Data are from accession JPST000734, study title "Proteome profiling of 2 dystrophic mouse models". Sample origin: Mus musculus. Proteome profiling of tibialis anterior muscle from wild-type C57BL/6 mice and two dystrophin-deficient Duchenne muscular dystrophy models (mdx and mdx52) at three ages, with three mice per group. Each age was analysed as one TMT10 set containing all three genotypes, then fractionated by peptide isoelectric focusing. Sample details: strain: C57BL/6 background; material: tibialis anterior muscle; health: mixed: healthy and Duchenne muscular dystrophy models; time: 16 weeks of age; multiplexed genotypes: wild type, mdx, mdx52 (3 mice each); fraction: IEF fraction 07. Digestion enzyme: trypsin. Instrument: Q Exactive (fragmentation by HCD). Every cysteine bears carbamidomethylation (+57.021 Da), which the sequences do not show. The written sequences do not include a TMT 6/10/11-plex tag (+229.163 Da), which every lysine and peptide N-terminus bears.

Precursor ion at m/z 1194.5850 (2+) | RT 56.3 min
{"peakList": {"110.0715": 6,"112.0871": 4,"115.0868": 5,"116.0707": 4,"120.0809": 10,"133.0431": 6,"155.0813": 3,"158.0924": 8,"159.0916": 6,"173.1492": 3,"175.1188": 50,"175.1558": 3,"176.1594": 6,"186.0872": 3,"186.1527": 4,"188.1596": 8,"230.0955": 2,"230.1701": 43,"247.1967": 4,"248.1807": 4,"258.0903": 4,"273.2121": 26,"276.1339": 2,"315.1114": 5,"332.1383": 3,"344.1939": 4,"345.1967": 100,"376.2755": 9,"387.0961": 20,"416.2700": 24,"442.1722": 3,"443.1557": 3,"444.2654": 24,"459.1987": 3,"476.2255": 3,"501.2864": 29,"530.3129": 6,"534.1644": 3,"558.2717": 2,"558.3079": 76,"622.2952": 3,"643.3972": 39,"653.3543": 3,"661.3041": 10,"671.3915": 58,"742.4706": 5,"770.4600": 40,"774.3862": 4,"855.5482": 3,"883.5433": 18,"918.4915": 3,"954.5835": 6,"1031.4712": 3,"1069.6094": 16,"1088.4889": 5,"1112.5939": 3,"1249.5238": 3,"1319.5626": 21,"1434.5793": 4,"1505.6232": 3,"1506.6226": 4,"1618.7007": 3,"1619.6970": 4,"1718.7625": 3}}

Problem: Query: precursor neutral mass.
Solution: Multiplying (m/z − 1.00728) by 2 gives a neutral mass of 2387.155 Da.

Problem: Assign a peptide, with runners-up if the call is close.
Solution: DVGGIVLAN(+0.98)ACGPCIGQWDR
Confidence: confident, 99%

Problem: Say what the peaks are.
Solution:
112.0871 → immonium R-NH3
133.0431 → immonium C(cam)
155.0813 → internal-GP
158.0924 → y1-NH3
159.0916 → immonium W
175.1188 → y1
186.0872 → internal-GQ
230.0955 → internal-PC-CO
230.1701 → whole tag
258.0903 → internal-PC
315.1114 → internal-CGP
345.1967 → b1
416.2700 → a2
444.2654 → b2
459.1987 → y3-NH3
476.2255 → y3
501.2864 → b3
530.3129 → a4
558.3079 → b4
643.3972 → a5
661.3041 → y5
671.3915 → b5
770.4600 → b6
774.3862 → y6
855.5482 → a7
883.5433 → b7
954.5835 → b8
1031.4712 → y8
1069.6094 → b9
1088.4889 → y9
1319.5626 → y11
1434.5793 → y12
1505.6232 → y13
1506.6226 → y13 M+1
1618.7007 → y14
1619.6970 → y14 M+1